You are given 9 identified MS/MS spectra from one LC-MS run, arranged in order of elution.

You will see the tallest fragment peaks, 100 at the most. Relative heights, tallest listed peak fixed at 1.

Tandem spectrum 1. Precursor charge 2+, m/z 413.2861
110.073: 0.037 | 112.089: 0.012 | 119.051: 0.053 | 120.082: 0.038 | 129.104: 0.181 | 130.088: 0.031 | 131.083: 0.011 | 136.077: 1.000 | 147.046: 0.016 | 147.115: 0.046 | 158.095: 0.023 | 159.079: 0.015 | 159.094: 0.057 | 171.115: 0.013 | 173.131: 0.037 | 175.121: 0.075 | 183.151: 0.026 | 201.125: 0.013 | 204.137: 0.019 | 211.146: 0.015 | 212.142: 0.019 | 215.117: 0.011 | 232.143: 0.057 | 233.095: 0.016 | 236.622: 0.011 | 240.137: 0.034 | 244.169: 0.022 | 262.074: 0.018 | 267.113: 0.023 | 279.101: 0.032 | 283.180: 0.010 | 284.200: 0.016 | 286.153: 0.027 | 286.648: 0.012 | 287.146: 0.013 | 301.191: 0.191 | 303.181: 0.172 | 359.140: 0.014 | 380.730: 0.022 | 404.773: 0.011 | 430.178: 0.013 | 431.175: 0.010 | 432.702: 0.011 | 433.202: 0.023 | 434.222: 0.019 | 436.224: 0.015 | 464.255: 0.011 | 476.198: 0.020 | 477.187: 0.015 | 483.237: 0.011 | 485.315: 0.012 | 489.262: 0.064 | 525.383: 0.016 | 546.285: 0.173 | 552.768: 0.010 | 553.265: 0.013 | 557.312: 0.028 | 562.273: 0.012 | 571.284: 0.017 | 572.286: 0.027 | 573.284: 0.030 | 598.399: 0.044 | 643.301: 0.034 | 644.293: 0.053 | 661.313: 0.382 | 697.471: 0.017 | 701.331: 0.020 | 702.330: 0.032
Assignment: KVIAIPGK, 0.90
Modifications: none; Molecular formula: C39H72N10O9; Intensity explained: 17%
Marked peaks:
147.115 y1
204.137 y2
301.191 y3
485.315 y5
598.399 y6
697.471 y7
525.383 b5
129.104 y1-H2O
130.088 y1-NH3
283.180 y3-H2O
211.146 b2-NH3
404.773 parent-NH3^2

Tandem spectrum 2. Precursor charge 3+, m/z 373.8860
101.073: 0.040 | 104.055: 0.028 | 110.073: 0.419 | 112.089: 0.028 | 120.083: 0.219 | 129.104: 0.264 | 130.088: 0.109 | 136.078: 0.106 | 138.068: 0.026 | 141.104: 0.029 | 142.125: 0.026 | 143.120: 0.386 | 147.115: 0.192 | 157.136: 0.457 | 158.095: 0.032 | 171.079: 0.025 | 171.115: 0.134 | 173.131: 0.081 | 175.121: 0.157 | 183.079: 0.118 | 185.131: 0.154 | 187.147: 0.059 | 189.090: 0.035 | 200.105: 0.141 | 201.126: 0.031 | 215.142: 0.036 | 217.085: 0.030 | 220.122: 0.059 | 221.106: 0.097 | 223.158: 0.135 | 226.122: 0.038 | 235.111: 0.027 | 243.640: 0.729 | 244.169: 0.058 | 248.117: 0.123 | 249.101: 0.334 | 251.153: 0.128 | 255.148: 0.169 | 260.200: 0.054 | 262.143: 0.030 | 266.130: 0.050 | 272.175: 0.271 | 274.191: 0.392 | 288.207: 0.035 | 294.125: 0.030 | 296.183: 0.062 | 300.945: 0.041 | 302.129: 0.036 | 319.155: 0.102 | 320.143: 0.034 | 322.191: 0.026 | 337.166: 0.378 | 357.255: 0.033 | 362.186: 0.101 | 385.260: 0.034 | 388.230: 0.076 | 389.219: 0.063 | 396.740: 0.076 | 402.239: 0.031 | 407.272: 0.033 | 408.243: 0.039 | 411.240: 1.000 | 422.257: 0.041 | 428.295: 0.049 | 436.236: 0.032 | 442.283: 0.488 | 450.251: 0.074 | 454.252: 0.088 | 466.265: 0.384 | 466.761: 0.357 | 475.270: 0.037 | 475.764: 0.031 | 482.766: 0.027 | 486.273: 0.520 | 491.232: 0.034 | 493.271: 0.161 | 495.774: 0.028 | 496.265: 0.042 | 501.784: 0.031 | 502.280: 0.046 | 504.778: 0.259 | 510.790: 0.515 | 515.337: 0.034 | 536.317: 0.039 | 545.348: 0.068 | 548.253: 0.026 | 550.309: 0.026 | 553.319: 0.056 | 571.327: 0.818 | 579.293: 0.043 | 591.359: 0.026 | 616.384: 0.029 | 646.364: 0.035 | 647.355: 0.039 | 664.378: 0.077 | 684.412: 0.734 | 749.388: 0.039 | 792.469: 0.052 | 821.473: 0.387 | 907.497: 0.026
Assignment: VAQHIEGLPR, 0.99
Modifications: none; Molecular formula: C49H82N16O14; Intensity explained: 53%
Marked peaks:
175.121 y1
272.175 y2
385.260 y3
442.283 y4
571.327 y5
684.412 y6
821.473 y7
411.240 y7^2
475.270 y8^2
510.790 y9^2
171.115 b2
436.236 b4
158.095 y1-NH3
255.148 y2-NH3
553.319 y5-H2O
402.239 y7-H2O^2
466.265 y8-H2O^2
466.761 y8-NH3^2
501.784 y9-H2O^2
502.280 y9-NH3^2
143.120 a2
408.243 a4
200.105 internal AQ
223.158 internal HI-CO
251.153 internal HI
266.130 internal QH
337.166 internal AQH
450.251 internal AQHI
101.073 Imm-Q
110.073 Imm-H
112.089 Imm-R-NH3

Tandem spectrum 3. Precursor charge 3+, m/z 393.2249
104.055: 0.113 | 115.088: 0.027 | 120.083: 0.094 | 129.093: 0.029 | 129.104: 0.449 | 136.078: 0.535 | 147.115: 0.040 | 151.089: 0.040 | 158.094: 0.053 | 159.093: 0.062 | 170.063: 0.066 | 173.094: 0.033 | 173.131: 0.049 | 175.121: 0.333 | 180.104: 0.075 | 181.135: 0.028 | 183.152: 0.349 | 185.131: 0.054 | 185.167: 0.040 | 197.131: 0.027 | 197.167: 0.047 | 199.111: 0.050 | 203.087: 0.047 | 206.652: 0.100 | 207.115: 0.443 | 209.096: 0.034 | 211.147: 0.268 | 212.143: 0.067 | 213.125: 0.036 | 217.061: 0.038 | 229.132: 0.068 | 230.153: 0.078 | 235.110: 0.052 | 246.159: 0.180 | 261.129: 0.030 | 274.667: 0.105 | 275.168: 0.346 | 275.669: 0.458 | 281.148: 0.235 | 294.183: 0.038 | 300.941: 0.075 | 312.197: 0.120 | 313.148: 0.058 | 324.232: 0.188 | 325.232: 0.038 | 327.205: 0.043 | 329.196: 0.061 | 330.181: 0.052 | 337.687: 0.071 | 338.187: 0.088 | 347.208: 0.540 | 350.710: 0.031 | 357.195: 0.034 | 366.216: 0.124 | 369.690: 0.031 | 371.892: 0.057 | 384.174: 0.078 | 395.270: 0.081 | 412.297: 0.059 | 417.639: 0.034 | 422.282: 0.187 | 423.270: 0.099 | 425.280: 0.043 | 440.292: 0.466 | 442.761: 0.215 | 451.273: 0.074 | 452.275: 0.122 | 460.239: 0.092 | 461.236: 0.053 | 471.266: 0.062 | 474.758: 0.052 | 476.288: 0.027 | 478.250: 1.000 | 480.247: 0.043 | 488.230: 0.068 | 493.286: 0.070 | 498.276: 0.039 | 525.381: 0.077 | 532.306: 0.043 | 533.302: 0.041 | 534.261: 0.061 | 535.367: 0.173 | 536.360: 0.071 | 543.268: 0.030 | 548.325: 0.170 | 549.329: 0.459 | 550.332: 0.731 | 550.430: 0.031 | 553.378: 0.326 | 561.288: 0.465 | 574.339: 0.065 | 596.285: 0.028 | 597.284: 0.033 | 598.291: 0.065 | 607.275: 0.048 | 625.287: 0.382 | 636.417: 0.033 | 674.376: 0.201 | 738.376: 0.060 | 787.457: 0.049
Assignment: KTPIIM[+15.9949]MTAR, 0.99
Modifications: oxidation on M6; Molecular formula: C50H92N14O14S2; Intensity explained: 48%; Species: Leuconostoc gelidum
Marked peaks:
175.121 y1
246.159 y2
347.208 y3
478.250 y4
625.287 y5
313.148 y5^2
738.376 y6
369.690 y6^2
474.758 y8^2
230.153 b2
327.205 b3
440.292 b4
553.378 b5
350.710 b6^2
158.094 y1-NH3
229.132 y2-NH3
329.196 y3-H2O
330.181 y3-NH3
460.239 y4-H2O
561.288 y5-CH4SO
607.275 y5-H2O
281.148 y5-CH4SO^2
674.376 y6-CH4SO
787.457 y7-CH4SO
442.761 y8-CH4SO^2
212.143 b2-H2O
213.125 b2-NH3
422.282 b4-H2O
423.270 b4-NH3
535.367 b5-H2O
636.417 b6-CH4SO
412.297 a4
525.381 a5
371.892 parent-CH4SO^3
294.183 internal TPI-H2O
312.197 internal TPI
324.232 internal PII
425.280 internal TPII
471.266 internal PIIM[+15.9949]
104.055 Imm-M

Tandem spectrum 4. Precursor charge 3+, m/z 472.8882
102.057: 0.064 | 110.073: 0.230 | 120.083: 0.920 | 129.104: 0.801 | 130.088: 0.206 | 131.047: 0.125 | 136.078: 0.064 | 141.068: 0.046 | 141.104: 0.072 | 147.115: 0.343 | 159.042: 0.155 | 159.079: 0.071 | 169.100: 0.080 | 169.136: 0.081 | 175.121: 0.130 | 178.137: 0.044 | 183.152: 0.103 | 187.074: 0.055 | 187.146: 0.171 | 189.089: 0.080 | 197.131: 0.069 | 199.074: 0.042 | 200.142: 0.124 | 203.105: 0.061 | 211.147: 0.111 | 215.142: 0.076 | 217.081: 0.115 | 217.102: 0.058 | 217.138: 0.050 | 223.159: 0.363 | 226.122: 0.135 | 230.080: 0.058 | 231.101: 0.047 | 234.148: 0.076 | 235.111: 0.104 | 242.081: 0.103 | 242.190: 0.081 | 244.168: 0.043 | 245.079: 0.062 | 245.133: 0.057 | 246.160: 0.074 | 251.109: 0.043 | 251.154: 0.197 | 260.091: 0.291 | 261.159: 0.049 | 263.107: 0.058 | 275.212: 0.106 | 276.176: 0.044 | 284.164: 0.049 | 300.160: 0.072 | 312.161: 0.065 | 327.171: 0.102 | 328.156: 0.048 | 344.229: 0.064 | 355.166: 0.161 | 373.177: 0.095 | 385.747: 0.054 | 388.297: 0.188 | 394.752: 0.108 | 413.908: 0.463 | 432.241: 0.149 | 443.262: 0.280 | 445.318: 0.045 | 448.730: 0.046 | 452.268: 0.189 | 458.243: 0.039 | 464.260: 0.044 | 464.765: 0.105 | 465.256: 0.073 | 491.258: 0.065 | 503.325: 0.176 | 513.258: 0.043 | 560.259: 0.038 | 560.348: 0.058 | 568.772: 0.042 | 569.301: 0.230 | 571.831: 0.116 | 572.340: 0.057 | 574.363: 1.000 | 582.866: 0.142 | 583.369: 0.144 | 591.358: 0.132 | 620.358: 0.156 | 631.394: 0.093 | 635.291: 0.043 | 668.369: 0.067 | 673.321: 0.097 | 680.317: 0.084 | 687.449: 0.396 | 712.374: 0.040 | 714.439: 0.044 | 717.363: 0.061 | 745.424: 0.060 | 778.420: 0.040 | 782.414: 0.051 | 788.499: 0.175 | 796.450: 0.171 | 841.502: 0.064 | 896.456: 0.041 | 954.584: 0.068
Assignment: FDEENNVHWAR, 0.99
Modifications: none; Molecular formula: C62H85N19O20; Intensity explained: 18%
Marked peaks:
175.121 y1
246.160 y2
432.241 y3
569.301 y4
668.369 y5
782.414 y6
896.456 y7
448.730 y7^2
513.258 y8^2
635.291 y10^2
263.107 b2
568.772 y9-H2O^2
235.111 a2
102.057 Imm-E
110.073 Imm-H
120.083 Imm-F

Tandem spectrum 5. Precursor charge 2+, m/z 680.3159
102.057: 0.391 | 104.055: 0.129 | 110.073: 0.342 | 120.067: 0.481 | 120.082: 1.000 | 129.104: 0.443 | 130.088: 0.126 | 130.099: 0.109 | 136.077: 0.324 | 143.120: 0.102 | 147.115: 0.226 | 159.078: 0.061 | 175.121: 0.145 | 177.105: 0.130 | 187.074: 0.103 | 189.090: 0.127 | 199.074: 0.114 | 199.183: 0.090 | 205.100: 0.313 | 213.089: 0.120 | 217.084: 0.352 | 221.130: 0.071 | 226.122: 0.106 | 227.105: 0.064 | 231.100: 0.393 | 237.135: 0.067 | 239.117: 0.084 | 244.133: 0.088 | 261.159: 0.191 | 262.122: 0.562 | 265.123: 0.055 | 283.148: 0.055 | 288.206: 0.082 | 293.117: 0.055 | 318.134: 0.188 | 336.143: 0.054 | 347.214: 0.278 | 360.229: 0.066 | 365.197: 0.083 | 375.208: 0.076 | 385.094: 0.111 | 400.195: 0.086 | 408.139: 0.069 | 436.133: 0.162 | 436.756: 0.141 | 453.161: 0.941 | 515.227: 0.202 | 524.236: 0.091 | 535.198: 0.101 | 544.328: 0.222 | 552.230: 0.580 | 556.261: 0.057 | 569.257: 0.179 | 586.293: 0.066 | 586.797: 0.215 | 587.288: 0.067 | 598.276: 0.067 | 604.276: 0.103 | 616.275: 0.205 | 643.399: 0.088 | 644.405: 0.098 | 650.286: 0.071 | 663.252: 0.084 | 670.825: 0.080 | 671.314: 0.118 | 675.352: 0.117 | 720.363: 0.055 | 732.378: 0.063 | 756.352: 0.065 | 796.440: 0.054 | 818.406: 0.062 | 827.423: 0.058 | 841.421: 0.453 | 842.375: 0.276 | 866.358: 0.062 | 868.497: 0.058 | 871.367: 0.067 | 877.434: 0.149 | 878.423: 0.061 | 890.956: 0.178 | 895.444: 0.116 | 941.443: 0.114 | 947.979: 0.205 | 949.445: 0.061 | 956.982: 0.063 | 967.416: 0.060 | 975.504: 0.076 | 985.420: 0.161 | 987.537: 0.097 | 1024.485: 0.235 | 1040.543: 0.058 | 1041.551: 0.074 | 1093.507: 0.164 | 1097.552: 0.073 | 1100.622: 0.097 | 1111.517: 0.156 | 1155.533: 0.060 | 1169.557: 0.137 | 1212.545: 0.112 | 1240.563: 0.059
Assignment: FGGLNDKYESET, 0.99
Modifications: none; Molecular formula: C59H86N14O23; Intensity explained: 39%
Marked peaks:
120.067 y1
336.143 y3
756.352 y6
871.367 y7
985.420 y8
1155.533 y10
1212.545 y11
205.100 b2
262.122 b3
375.208 b4
604.276 b6
732.378 b7
895.444 b8
1024.485 b9
1111.517 b10
556.261 b10^2
1240.563 b11
102.057 y1-H2O
231.100 y2-H2O
318.134 y3-H2O
967.416 y8-H2O
569.257 y10-H2O^2
598.276 y11-NH3^2
877.434 b8-H2O
878.423 b8-NH3
1093.507 b10-H2O
177.105 a2
347.214 a4
671.314 parent-H2O^2
120.082 Imm-F
136.077 Imm-Y
Apparently also in the isolation window: GRADDTPEVIDNRLEVNK, charge 3, m/z 681.02; its peaks: y1 147.115, y2 261.159, y3 360.229, b5 515.227, b6 616.275, b8 842.375, b9 941.443, y8 987.537, y9 1100.622, b11 1169.557

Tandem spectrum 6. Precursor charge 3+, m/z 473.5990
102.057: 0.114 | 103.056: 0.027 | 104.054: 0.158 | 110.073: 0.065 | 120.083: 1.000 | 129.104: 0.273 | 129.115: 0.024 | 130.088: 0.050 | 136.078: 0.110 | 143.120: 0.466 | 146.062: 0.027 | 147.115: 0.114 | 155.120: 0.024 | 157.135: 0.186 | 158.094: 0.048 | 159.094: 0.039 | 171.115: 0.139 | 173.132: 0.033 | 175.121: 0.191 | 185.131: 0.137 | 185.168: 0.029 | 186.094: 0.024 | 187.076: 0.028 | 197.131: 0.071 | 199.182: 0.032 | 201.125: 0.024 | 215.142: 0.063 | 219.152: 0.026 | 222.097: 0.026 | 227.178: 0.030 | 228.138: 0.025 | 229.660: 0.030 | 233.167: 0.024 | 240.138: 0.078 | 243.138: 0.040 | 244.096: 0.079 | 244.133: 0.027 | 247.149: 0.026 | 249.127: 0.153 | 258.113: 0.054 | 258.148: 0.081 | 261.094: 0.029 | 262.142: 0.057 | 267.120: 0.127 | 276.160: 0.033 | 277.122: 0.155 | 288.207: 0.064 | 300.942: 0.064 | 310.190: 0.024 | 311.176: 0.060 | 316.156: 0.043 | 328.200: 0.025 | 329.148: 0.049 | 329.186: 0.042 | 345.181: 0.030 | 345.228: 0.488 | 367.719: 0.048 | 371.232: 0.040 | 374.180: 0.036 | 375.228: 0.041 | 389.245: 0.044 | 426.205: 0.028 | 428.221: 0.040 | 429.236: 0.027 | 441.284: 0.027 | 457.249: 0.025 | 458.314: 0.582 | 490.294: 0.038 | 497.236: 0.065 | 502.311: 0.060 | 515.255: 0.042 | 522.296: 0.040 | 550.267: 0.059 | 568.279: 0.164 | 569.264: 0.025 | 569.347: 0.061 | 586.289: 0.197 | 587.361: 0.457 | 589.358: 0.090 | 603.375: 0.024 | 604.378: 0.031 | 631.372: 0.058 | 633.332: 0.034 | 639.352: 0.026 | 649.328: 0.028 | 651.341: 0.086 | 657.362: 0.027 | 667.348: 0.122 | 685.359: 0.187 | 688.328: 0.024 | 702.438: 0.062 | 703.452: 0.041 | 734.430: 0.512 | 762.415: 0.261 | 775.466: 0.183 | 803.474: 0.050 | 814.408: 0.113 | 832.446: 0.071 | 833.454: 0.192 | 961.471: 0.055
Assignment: EKGEAAVFELGLR, 0.99
Modifications: none; Molecular formula: C63H103N17O20; Intensity explained: 59%
Marked peaks:
175.121 y1
288.207 y2
345.228 y3
458.314 y4
229.660 y4^2
587.361 y5
734.430 y6
367.719 y6^2
258.148 b2
515.255 b5
586.289 b6
685.359 b7
961.471 b9
158.094 y1-NH3
328.200 y3-NH3
441.284 y4-NH3
569.347 y5-H2O
240.138 b2-H2O
426.205 b4-H2O
249.127 b5-H2O^2
568.279 b6-H2O
569.264 b6-NH3
667.348 b7-H2O
102.057 a1
657.362 a7
143.120 internal AV-CO
171.115 internal AV
187.076 internal GE
215.142 internal EL-CO
219.152 internal VF-CO
243.138 internal EL
247.149 internal VF
258.113 internal GEA
277.122 internal FE
329.148 internal GEAA
120.083 Imm-F
129.115 Imm-R
Apparently also in the isolation window: LAMELLEK, charge 2, m/z 473.77; its peaks: y1 147.115, b2 185.131, y2 276.160, y3 389.245, y5 631.372, y6 762.415, y7 833.454

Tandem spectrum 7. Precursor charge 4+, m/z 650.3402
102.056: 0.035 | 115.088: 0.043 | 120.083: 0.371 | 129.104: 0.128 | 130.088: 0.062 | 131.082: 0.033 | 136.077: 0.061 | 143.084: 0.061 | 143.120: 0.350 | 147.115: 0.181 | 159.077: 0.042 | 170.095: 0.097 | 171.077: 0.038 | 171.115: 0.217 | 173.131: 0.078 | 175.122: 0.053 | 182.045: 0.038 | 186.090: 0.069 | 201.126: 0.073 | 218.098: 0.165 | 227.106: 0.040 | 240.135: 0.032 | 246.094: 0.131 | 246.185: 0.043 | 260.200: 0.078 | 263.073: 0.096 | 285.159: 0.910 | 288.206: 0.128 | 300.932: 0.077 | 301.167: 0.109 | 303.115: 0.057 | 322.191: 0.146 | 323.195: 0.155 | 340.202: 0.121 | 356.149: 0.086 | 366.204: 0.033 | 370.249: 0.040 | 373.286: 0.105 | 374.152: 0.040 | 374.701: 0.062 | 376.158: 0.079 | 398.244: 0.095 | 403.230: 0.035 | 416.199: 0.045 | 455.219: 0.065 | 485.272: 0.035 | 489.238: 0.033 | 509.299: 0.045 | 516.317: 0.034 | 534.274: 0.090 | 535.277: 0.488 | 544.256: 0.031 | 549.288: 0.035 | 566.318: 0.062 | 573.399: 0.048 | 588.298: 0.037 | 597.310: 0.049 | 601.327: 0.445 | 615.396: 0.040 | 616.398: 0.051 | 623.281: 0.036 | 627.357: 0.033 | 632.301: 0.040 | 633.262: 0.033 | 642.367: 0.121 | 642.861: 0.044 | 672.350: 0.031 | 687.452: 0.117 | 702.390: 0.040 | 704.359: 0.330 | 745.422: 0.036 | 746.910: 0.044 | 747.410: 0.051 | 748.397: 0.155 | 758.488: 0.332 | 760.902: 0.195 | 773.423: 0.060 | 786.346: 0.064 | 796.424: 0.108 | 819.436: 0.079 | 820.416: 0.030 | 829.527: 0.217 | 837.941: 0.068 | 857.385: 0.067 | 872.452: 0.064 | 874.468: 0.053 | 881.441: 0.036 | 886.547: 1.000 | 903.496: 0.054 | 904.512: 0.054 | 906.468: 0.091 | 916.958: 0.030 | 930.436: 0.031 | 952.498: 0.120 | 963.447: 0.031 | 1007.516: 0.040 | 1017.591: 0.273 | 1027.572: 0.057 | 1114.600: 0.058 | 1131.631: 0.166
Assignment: DM[+15.9949]LLNKPIHDVDIATSAFPEEVK, 0.99
Modifications: oxidation on M2; Molecular formula: C115H184N28O38S; Intensity explained: 28%
Marked peaks:
147.115 y1
246.185 y2
601.327 y5
301.167 y5^2
748.397 y6
374.701 y6^2
819.436 y7
906.468 y8
1007.516 y9
263.073 b2
376.158 b3
489.238 b4
597.310 b10^2
704.359 b12^2
760.902 b13^2
796.424 b14^2
129.104 y1-H2O
130.088 y1-NH3
820.416 y15-H2O^2
837.941 b15-H2O^2
340.202 internal NKP
356.149 internal PEE
455.219 internal PEEV
102.056 Imm-E
120.083 Imm-F

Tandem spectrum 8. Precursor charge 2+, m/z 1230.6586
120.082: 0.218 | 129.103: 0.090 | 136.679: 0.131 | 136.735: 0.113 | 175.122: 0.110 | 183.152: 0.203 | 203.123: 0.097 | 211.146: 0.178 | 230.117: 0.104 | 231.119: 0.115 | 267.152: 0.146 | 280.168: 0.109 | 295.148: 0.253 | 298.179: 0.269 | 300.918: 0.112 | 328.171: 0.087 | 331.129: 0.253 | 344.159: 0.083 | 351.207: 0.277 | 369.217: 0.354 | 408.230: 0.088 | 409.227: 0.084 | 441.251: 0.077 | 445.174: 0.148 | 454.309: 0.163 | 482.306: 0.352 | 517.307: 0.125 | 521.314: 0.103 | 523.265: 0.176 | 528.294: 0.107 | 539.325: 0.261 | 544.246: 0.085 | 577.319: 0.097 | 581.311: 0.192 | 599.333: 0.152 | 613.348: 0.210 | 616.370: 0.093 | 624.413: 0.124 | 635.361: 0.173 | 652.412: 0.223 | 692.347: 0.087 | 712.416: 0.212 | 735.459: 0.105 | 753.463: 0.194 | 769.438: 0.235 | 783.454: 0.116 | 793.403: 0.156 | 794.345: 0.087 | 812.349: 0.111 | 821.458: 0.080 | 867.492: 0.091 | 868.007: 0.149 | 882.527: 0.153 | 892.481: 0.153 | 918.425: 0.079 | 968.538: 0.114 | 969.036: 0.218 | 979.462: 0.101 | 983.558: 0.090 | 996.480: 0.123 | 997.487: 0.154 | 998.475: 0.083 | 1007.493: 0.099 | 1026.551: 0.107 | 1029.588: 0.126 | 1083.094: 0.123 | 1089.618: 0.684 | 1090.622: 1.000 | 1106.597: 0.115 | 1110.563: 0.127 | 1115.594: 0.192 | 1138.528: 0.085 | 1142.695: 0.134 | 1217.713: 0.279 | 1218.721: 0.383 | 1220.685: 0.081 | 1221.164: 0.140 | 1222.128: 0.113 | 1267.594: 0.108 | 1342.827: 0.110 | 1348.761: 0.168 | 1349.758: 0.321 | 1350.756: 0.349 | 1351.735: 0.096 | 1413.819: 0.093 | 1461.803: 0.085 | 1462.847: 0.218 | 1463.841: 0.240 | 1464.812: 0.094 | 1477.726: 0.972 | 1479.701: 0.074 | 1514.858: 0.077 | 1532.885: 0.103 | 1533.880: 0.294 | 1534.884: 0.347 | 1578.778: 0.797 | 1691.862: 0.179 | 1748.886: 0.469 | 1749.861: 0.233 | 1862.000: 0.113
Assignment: MVPLSALGITPIEMDVTDETSIK, 0.90
Modifications: none; Molecular formula: C107H182N24O37S2; Intensity explained: 36%; Species: Leuconostoc gelidum
Marked peaks:
577.319 y5
692.347 y6
793.403 y7
892.481 y8
1007.493 y9
1138.528 y10
1267.594 y11
1477.726 y13
1578.778 y14
1691.862 y15
1748.886 y16
1862.000 y17
1115.594 y21^2
231.119 b2
328.171 b3
441.251 b4
528.294 b5
599.333 b6
712.416 b7
769.438 b8
882.527 b9
983.558 b10
129.103 y1-H2O
1106.597 y21-H2O^2
581.311 b6-H2O
203.123 a2
1222.128 parent-NH3^2
280.168 internal PLS-H2O
298.179 internal PLS
369.217 internal PLSA
482.306 internal PLSAL
539.325 internal PLSALG
Apparently also in the isolation window: FFIDSDSIALMKPTAALLNFSR, charge 2, m/z 1229.16; its peaks: y1 175.122, b2 295.148, y3 409.227, b4 523.265, b9 996.480, y10 1089.618, y11 1217.713, y12 1348.761, y14 1532.885

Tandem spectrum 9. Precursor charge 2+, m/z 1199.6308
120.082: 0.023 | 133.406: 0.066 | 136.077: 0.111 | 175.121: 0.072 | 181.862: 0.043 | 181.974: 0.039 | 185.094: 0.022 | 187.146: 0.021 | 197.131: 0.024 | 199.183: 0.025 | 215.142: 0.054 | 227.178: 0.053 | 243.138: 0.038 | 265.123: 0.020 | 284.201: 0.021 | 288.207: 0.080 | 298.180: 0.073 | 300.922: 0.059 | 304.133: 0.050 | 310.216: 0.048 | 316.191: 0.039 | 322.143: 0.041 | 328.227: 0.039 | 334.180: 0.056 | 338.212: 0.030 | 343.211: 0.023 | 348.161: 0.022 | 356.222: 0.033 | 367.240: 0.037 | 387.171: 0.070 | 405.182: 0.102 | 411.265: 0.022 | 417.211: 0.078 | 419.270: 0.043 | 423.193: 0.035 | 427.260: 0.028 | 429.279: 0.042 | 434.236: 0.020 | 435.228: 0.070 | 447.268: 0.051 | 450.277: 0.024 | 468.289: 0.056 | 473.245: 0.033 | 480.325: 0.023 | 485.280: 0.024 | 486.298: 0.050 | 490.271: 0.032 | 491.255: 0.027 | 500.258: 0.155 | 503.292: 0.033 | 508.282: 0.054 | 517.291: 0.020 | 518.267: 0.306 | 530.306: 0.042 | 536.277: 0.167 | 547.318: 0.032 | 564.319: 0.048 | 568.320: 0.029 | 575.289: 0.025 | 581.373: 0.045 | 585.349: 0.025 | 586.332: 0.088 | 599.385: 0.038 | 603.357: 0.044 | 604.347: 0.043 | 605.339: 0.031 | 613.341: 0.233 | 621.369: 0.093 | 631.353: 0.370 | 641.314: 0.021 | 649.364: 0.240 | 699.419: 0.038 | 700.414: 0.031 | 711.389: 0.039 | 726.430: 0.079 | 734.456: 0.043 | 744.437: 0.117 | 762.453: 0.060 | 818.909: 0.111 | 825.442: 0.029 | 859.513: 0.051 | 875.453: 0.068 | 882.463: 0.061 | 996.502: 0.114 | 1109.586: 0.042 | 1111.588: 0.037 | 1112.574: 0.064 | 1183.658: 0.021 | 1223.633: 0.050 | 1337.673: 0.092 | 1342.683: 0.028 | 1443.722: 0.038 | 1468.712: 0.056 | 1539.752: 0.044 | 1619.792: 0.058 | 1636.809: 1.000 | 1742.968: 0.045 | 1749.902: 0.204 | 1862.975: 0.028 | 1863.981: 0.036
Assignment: IGYTTILPAMNNINGNFFELR, 0.99
Modifications: none; Molecular formula: C109H168N28O31S; Intensity explained: 66%; Species: Leuconostoc gelidum
Marked peaks:
175.121 y1
288.207 y2
564.319 y4
711.389 y5
825.442 y6
882.463 y7
996.502 y8
1109.586 y9
1223.633 y10
1337.673 y11
1468.712 y12
1539.752 y13
1636.809 y14
818.909 y14^2
1749.902 y15
875.453 y15^2
1862.975 y16
334.180 b3
435.228 b4
536.277 b5
649.364 b6
762.453 b7
859.513 b8
1619.792 y14-NH3
518.267 b5-H2O
631.353 b6-H2O
744.437 b7-H2O
508.282 a5
621.369 a6
734.456 a7
187.146 internal TI-CO
197.131 internal TI-H2O
199.183 internal IL-CO
215.142 internal TI
227.178 internal IL
265.123 internal YT
298.180 internal TTI-H2O
304.133 internal GYT-H2O
310.216 internal TIL-H2O
316.191 internal TTI
322.143 internal GYT
328.227 internal TIL
423.193 internal GYTT
429.279 internal TTIL
641.314 internal PAMNNI
120.082 Imm-F
136.077 Imm-Y
1863.981 y16+i
Apparently also in the isolation window: ELLAVTDTLTTESYMLTEIQK, charge 2, m/z 1200.13; its peaks: b2 243.138, b3 356.222, b4 427.260, y9 1112.574, y12 1443.722

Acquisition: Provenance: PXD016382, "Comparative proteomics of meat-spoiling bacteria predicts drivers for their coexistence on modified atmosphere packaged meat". Conditions of this sample: material: bacterial cells; medium: meat simulation medium; time: exponential growth phase. The proteins underwent trypsin digestion. Acquired on Q Exactive HF-X with HCD.